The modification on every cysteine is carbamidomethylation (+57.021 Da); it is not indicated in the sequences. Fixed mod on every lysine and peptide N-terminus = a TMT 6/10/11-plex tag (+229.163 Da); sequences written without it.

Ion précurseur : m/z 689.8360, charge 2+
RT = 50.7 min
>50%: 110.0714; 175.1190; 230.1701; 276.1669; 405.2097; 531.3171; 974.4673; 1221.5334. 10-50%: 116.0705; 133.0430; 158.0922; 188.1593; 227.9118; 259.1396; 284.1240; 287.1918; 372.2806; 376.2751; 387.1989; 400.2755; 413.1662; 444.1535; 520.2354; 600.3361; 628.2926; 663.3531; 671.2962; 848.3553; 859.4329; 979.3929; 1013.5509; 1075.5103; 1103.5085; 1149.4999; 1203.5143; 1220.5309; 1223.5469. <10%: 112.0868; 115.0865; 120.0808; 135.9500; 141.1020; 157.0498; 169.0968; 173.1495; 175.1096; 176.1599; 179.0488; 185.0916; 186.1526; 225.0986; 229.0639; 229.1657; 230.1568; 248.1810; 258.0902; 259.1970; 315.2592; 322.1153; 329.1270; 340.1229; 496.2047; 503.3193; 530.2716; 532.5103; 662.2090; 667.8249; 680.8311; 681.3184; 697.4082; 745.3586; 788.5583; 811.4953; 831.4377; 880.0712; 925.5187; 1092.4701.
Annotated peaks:
175.1190 y1
276.1669 y2
405.2097 y3
520.2354 y4
848.3553 y7
979.3929 y8
1092.4701 y9
287.1918 b1
400.2755 b2
531.3171 b3
859.4329 b6
974.4673 b7
1103.5085 b8
158.0922 y1-NH3
259.1396 y2-NH3
387.1989 y3-H2O
671.2962 y6-NH3
259.1970 a1
372.2806 a2
503.3193 a3
831.4377 a6
1075.5103 a8
680.8311 parent-H2O++
681.3184 parent-NH3++
141.1020 int(PA-CO)
169.0968 int(PA)
258.0902 int(CP)
284.1240 int(PAD)
329.1270 int(CPA)
413.1662 int(PADE)
444.1535 int(CPAD)
112.0868 imm R-NH3
133.0430 imm C(cam)
230.1701 tag ion
Potential peptides:
1) GLMCPADETR, confident, 99%
Molecular formula: C53[13C]4H96N15[15N]O19S2; Theoretical neutral mass: 1377.6584 Da; Matched intensity: 60%; Cleavages seen: 7 of 9; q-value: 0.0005; Protein: Alkyldihydroxyacetonephosphate synthase, peroxisomal (AGPS, O00116); Protein positions: 244-253; Neutral mass: 1377.657 Da; Order not fixed by the main ion series: C4-A6

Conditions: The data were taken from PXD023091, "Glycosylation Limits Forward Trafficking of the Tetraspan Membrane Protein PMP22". The sample was obtained from Homo sapiens. Conditions of this sample: strain: HEK293; material: cell lysate; treatment: anti-myc co-immunoprecipitation (PMP22 bait); extract: anti-myc immunoprecipitate; method: TMT 6-plex, MudPIT LC-MS/MS. Enzyme used for proteolysis: trypsin. The fragments were produced by HCD.